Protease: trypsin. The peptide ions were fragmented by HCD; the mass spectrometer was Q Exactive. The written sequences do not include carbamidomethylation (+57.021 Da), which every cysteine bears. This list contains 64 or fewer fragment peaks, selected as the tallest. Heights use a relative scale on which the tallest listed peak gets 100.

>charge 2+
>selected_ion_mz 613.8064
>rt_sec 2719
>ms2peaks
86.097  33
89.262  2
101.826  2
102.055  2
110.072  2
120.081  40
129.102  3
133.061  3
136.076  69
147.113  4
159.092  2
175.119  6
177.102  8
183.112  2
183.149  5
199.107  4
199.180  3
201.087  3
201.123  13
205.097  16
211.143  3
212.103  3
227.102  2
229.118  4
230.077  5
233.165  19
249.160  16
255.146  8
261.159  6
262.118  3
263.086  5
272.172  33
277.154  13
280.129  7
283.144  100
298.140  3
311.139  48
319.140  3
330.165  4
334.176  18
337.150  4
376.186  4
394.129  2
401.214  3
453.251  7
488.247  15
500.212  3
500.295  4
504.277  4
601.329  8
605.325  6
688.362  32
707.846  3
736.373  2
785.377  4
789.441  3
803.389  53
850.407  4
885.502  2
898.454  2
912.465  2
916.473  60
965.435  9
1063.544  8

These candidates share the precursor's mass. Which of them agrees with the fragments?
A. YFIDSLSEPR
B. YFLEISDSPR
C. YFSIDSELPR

Option A.

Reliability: 99%
Annotated peaks:
86.097,immonium L/I
102.055,immonium E
120.081,immonium F
136.076,immonium Y
175.119,y1
183.112,int. SL-H2O
199.107,int. EP-CO
201.123,int. SL
227.102,int. EP
229.118,int. ID
233.165,int. FI-CO
255.146,y2-NH3
261.159,int. FI
272.172,y2
283.144,a2
311.139,b2
330.165,int. LSE
376.186,int. FID
401.214,y3
488.247,y4
601.329,y5
688.362,y6
785.377,y7-H2O
803.389,y7
898.454,y8-H2O
916.473,y8
1063.544,y9